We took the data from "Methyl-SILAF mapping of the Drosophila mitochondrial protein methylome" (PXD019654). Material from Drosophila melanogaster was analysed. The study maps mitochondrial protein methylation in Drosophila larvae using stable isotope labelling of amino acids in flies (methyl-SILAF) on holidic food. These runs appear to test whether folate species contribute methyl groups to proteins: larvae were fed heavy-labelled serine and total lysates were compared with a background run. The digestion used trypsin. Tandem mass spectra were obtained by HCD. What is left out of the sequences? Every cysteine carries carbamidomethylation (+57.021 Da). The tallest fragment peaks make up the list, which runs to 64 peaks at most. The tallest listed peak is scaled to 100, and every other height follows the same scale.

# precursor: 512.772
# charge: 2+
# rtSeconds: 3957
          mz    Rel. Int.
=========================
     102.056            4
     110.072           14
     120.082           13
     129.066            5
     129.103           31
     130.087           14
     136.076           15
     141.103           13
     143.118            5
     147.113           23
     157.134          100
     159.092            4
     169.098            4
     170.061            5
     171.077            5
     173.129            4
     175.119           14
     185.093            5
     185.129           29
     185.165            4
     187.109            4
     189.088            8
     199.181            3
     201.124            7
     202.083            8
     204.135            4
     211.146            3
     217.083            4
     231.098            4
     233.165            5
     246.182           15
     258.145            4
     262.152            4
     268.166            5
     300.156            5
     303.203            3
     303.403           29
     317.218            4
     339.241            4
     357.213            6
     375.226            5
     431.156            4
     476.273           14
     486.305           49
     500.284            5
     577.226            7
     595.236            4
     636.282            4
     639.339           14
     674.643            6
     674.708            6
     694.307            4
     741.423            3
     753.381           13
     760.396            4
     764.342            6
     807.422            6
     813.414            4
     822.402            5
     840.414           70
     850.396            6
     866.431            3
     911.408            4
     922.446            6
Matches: {"ALSNYTEVK": "very strong"}
Formula: C45H73N11O16
Calculated mass: 1023.5237 Da
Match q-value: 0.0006
Peptide ends: one end was not made by the enzyme
Peaks accounted for:
147.113  y1
246.182  y2
375.226  y3
476.273  y4
639.339  y5
753.381  y6
840.414  y7
185.129  b2
129.103  y1-H2O
130.087  y1-NH3
357.213  y3-H2O
822.402  y7-H2O
157.134  a2
173.129  LS-CO internal
201.124  LS internal
202.083  SN internal
231.098  TE internal
102.056  imm. E
136.076  imm. Y